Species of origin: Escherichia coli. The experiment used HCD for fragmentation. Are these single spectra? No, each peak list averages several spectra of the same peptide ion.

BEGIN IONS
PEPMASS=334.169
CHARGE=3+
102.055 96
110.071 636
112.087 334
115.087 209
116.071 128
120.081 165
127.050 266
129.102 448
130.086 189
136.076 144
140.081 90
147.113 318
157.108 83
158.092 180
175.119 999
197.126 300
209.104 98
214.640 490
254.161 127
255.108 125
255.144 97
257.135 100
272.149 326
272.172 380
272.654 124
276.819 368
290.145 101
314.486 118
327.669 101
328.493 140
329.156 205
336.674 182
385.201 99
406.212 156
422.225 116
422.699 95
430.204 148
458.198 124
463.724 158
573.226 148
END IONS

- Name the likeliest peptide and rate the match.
  GDREDRPR
How sure: 0.99

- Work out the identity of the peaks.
  y1 175.119
y3²⁺ 214.640
y2 272.172
y6³⁺ 276.819
Imm-R-NH3 112.087
b3 329.156
y5²⁺ 336.674
y1-NH3 158.092
y7-NH3²⁺ 463.724
y6-NH3²⁺ 406.212
b5 573.226
a4 430.204
parent-NH3³⁺ 328.493
y2-H2O 254.161
b4 458.198
y5-H2O²⁺ 327.669
y2-NH3 255.144
Imm-E 102.055
y1-H2O 157.108